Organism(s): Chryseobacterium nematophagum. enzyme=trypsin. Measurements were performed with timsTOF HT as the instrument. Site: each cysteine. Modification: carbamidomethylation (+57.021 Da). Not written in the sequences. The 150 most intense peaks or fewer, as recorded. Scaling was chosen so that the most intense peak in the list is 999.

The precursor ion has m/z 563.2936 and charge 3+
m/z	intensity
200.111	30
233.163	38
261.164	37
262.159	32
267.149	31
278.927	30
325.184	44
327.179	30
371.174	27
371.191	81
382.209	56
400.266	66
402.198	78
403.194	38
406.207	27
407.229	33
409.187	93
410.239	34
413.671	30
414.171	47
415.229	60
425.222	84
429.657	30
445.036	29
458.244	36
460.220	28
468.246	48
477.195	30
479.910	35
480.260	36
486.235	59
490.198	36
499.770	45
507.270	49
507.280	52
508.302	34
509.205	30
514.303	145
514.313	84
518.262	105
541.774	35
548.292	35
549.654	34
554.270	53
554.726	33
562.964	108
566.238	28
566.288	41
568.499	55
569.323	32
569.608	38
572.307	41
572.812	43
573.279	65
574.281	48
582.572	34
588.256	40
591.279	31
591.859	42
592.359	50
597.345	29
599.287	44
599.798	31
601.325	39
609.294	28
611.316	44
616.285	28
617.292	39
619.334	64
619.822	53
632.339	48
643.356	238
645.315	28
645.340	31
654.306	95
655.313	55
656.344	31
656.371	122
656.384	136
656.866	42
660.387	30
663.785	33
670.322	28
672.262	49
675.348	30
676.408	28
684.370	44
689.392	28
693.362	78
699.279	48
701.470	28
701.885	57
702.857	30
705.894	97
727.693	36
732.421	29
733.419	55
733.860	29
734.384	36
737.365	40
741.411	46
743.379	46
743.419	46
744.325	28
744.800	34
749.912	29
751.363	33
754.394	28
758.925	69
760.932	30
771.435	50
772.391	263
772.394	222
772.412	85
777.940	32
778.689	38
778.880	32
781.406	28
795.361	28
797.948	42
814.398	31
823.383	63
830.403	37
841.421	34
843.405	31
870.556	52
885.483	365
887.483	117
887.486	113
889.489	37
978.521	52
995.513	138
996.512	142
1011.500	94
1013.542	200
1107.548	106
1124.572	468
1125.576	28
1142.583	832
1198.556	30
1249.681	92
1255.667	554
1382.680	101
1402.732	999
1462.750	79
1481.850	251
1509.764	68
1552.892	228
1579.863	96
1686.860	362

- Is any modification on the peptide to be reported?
  Nope.

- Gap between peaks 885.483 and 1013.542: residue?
  The difference is 128.059, which corresponds to glutamine (Q), residue mass 128.059.

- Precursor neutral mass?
  First m/z − 1.00728, then × 3: 1686.859 Da.

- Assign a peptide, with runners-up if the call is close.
  DGIFLEQLEENPKR
Probability correct: 99%
Close rivals: none in contention

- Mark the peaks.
  * 371.191 = int(LEQ)
* 400.266 = y3+
* 468.246 = y11+++
* 507.270 = y8++
* 514.313 = y4+
* 518.262 = int(FLEQ)
* 619.334 = y10-H2O++
* 619.822 = y10-NH3++
* 643.356 = y5+
* 675.348 = b6+
* 693.362 = y11-NH3++
* 749.912 = y12-NH3++
* 754.394 = y6-H2O+
* 772.394 = y6+
* 885.483 = y7+
* 995.513 = y8-H2O+
* 996.512 = y8-NH3+
* 1013.542 = y8+
* 1124.572 = y9-H2O+
* 1125.576 = y9-H2O+ isotope
* 1142.583 = y9+
* 1255.667 = y10+
* 1402.732 = y11+